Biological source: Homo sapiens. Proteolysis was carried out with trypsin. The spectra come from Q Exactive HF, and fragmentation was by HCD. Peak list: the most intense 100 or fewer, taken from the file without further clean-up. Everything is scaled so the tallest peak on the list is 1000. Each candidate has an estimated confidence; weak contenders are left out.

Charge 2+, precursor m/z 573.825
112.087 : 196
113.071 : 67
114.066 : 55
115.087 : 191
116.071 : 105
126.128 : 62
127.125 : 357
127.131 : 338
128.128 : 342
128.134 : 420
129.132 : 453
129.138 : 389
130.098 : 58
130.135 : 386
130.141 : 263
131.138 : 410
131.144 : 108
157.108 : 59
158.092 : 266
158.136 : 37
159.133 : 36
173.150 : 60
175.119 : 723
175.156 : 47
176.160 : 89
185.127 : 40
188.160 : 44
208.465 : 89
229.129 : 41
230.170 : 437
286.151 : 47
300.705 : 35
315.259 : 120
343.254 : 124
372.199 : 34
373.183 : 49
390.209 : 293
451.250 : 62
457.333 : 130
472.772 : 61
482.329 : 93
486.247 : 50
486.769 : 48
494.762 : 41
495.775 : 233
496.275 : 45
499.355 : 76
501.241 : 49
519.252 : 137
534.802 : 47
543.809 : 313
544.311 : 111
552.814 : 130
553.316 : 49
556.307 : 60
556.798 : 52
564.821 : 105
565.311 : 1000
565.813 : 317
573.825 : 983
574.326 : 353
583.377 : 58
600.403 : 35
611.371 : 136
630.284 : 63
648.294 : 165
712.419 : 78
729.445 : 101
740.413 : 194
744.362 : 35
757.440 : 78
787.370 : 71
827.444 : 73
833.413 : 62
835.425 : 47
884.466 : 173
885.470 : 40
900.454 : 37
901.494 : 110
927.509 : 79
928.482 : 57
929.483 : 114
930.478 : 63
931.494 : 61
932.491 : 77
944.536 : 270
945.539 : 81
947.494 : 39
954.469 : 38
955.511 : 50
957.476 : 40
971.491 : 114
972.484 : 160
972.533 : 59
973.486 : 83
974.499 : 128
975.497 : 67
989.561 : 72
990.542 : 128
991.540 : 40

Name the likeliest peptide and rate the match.
(tmt)-IREESGAR
Confidence in the match: firm

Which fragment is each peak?
ion	m/z
immonium R-NH3	112.09
tag reporter	126.13
tag reporter	127.13
tag reporter	127.13
tag reporter	128.13
tag reporter	128.13
tag reporter	129.13
tag reporter	129.14
tag reporter	130.14
tag reporter	130.14
tag reporter	131.14
tag reporter	131.14
y1-H2O	157.11
y1-NH3	158.09
y1	175.12
y2-NH3	229.13
whole tag	230.17
y3-NH3	286.15
a1	315.26
b1	343.25
y4-H2O	372.20
y4-NH3	373.18
y4	390.21
b6 2+	451.25
b2-NH3	482.33
b7 2+	486.77
b2	499.36
y5-H2O	501.24
y5	519.25
precursor-H2O 2+	564.82
precursor-NH3 2+	565.31
precursor-NH3 2+ M+1	565.81
precursor 2+	573.83
precursor 2+ M+1	574.33
a3	600.40
b3-NH3	611.37
y6-H2O	630.28
y6	648.29
a4	729.45
b4-NH3	740.41
b4	757.44
y7-NH3	787.37
b5-NH3	827.44
b6-NH3	884.47
b6-NH3 M+1	885.47
b6	901.49
a7	944.54
a7 M+1	945.54
b7-NH3	955.51
b7	972.53

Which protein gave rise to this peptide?
Poly(rC)-binding protein 1 (PCBP1, Q15365), residues 39 to 46.

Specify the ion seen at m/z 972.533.
Ion: b7. m/z: 972.533. Corresponds to the first 7 residues (IREESGA), charge 1+.